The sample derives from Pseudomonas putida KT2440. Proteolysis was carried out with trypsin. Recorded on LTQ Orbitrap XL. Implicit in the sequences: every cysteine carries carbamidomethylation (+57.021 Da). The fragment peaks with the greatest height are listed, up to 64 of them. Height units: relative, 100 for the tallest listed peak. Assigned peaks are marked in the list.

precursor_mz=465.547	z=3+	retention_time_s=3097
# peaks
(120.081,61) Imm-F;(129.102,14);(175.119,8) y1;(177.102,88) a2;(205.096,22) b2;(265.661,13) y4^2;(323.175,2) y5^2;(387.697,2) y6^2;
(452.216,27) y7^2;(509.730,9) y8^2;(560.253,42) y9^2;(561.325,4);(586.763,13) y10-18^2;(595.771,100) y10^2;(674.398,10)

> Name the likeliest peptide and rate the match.
GFATDEEDAQRR
How sure: 99%